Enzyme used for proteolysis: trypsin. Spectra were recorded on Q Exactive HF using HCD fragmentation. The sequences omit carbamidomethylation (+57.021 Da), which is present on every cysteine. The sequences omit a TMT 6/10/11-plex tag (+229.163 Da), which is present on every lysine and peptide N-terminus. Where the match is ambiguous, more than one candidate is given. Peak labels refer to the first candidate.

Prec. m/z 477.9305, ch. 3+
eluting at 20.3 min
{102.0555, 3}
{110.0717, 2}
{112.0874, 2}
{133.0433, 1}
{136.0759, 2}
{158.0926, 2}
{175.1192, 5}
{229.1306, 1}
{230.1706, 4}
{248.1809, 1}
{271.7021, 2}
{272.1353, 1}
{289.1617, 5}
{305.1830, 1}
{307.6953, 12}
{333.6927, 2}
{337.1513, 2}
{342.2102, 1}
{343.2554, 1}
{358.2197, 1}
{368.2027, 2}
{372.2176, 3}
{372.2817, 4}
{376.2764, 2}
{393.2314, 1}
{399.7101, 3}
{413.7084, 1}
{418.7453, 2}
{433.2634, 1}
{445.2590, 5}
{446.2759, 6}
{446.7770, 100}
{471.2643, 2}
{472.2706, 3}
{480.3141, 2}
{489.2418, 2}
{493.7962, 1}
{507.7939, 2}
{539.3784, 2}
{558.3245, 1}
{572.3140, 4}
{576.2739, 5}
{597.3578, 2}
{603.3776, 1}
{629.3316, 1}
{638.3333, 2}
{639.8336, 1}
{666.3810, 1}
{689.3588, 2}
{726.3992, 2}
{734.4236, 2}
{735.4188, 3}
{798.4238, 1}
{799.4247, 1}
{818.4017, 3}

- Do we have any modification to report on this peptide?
  Modifications to report: none.

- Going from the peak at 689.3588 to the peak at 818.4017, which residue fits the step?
  A difference of 129.0429 is observed; it matches glutamate (E), residue mass 129.0426.

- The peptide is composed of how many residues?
  10 amino acid residues.

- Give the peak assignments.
  y1 +R = 175.1192 | y2 +N = 289.1617 | y4 +AE = 489.2418 | y5 +S = 576.2739 | y6 +L = 689.3588 | y7 +E = 818.4017 | b3^2 +RLD = 307.6953 | b4^2 +E = 372.2176 | b6^2 +LS = 472.2706 | b7^2 +A = 507.7939 | b8^2 +E = 572.3140 | b9^2 +N = 629.3316 | y1-17 = 158.0926 | y2-17 = 272.1353 | b3-17 = 597.3578 | b4-17 = 726.3992 | imm(E) = 102.0555 | imm(R-17) = 112.0874 | tag ion = 230.1706

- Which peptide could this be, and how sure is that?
  RLDELSAENR (almost certain)